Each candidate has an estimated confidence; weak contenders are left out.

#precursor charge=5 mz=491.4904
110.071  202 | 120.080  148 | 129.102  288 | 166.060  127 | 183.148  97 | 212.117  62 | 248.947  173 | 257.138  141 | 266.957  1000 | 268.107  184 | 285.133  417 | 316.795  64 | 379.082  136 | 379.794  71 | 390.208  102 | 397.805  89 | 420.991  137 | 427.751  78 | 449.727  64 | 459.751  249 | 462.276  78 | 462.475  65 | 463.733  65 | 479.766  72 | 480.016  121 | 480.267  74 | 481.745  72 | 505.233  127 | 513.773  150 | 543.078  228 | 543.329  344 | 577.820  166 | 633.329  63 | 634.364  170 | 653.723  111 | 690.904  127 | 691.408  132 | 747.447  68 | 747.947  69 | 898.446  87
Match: FHPLHSKIIIIKKGHAKDSQR, very high
Protein: Insulin-like growth factor-binding protein 3 (IGFBP3, P17936); Taxon: Homo sapiens; Observed mass: 2452.416 Da
What each peak is:
ion	m/z
Imm-H	110.071
Imm-F	120.080
a2	257.138
b2	285.133
y3	390.208
y8^2+	449.727
y4	505.233
y9^2+	513.773
y10^2+	577.820
y5	633.329
y11^2+	634.364
y17^3+	653.723
y12^2+	690.904
y12^2+ iso1	691.408
y13^2+	747.447
y13^2+ iso1	747.947
y8	898.446

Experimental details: organism=Homo sapiens. Sample conditions: material: tumor tissue; clinical group: clear cell renal cell carcinoma; extract: HLA class II peptides (Tü39 and L243 immunoprecipitation). Enzyme: none (no digestion step). Instrument: LTQ Orbitrap, HCD.